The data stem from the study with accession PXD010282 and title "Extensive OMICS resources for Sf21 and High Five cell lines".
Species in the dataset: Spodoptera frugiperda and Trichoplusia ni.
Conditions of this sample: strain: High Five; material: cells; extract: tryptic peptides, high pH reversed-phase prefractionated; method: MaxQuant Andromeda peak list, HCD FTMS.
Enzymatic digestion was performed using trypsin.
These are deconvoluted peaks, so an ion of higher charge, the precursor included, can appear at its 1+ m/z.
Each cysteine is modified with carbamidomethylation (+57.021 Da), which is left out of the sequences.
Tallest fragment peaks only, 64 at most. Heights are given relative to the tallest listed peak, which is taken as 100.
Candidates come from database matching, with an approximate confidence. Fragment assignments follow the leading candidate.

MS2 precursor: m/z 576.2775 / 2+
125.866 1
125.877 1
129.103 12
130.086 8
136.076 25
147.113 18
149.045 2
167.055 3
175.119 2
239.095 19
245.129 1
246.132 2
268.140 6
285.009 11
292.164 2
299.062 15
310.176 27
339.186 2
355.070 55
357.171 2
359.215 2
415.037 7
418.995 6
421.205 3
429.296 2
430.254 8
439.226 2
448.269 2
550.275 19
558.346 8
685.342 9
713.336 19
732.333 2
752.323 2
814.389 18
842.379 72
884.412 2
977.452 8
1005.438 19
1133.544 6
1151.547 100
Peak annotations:
147.113 y1 +K
310.176 y2 +Y
439.226 y3 +E
884.412 y7
268.140 b2 +[Gln->pyro-Glu]-QR
550.275 b5 +APN
713.336 b6 +Y
357.171 b6 2+
842.379 b7 +E
1005.438 b8 +Y
129.103 y1-H2O
130.086 y1-NH3
292.164 y2-H2O
421.205 y3-H2O
685.342 a6
814.389 a7
977.452 a8
1151.547 precursor
136.076 imm Y
Top candidate: [Gln->pyro-Glu]-QRAPNYEYK
Match confidence: high, 99%
Modified residues: cyclisation to pyroglutamate on the N-terminus
Chemical formula: C52H74N14O16
Monoisotopic mass: 1150.5407 Da
Precursor error: -0.2 ppm
Bonds covered: 5 of 8
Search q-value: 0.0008
Protein match: non-specific serine/threonine protein kinase (LOC113492874, A0A7E5VDN2)
Observed mass: 1150.540 Da
Residues the ladder does not order: Q1-R2, A3-N5